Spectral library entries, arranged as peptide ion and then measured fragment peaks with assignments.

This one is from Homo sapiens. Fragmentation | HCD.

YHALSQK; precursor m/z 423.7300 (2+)
110.072 20 imm(H)
129.102 38 y1-H2O
130.086 13 y1-NH3
136.076 24 imm(Y)
147.113 20 y1
157.134 3 internal AL-CO
166.061 18
173.128 8 internal LS-CO
175.120 1
181.108 2 internal HA-CO
185.128 6 internal AL
195.113 2
201.123 2 internal LS
209.104 10 internal HA
216.098 4 internal SQ
228.114 12
240.135 7
257.161 3 y2-H2O
258.145 8 y2-NH3
272.159 2 internal ALS
273.135 25 a2
275.172 7 y2
284.103 31
288.203 5
289.186 1
301.129 100 b2
301.993 2
304.177 3
309.156 5
322.187 3 internal HAL
327.167 4
333.685 6 y6-NH3++
337.186 1
342.195 81 y6++
345.177 2 y3-NH3
350.183 2
354.154 1 b3-H2O
362.203 21 y3
372.167 30 b3
382.208 2
391.209 2
400.214 1
406.208 13
409.222 1 internal HALS
414.725 2 precursor-H2O++
415.214 7 precursor-NH3++
457.261 2
475.287 18 y4
485.250 6 b4
519.272 2
528.316 3 y5-H2O
529.300 6 y5-NH3
537.274 2
544.291 2 a5
546.325 93 y5
554.274 8 b5-H2O
572.283 6 b5
589.318 4
637.312 1
647.300 8
672.334 2
682.335 2 b6-H2O
683.382 8 y6
831.588 2
Conf.: fairly high

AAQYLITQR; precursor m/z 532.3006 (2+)
115.087 20 a2
136.076 4 imm(Y)
143.082 25 b2
158.093 3 y1-NH3
160.109 3
173.129 14
175.120 26 y1
175.881 2
177.360 2
183.150 17
192.944 5
200.104 13 internal AQ
211.145 3
214.081 3
223.139 2
230.114 4 internal TQ
239.095 4
242.182 3
246.125 13
247.109 12
249.160 3 internal YL-CO
264.136 6
271.141 20 b3
274.120 7
277.158 5 internal YL
277.923 5
286.153 4 y2-NH3
294.953 4
303.177 5 y2
339.204 6
359.204 6
360.198 5
362.902 3
371.189 3
387.201 8 y3-NH3
388.191 14
389.188 3
404.227 64 y3
434.205 4 b4
452.260 23 y7-H2O++
499.297 4 y4-H2O
500.283 3 y4-NH3
517.313 77 y4
613.376 5 y5-NH3
630.397 94 y5
651.315 24
739.549 3
765.403 4
776.428 5 y6-NH3
793.460 100 y6
861.448 5
904.488 7 y7-NH3
921.524 7 y7
922.543 5
993.848 5
Conf.: high